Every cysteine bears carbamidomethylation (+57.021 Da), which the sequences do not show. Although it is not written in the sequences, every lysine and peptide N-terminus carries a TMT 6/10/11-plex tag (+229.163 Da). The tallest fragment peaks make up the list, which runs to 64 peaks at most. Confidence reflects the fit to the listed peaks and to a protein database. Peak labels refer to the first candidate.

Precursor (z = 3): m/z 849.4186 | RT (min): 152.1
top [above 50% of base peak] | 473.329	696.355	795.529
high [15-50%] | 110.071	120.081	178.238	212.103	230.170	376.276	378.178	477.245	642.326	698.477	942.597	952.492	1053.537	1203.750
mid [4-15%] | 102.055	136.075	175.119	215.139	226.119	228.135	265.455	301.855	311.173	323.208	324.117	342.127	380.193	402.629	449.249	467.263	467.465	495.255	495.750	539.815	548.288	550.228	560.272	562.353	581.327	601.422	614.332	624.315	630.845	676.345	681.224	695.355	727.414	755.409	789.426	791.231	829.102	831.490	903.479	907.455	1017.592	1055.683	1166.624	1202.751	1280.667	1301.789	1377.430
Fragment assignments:
mz,ion
175.119,y1
548.288,y4
676.345,y5
789.426,y6
952.492,y7
1053.537,y8
1166.624,y9
1280.667,y10
581.327,b3
696.355,b4
907.455,b6
102.055,Imm-E
120.081,Imm-F
136.075,Imm-Y
230.170,cleaved tag
Interpretation: GFFDPNTEENLTYLQLMER 99%
Modified residues: only the fixed ones; Elemental formula: C111[13C]4H173N26[15N]O36S; Explained intensity: 32%; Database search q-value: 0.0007; Observed mass: 2545.234 Da

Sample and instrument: Sample source (organism): Felis catus. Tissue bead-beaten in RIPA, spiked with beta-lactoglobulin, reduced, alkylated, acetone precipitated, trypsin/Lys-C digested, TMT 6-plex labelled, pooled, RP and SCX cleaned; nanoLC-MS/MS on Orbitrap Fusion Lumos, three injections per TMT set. Sample details: material: kidney medulla. Peptides were produced with trypsin as the protease. Note that the instrument was Orbitrap Fusion Lumos.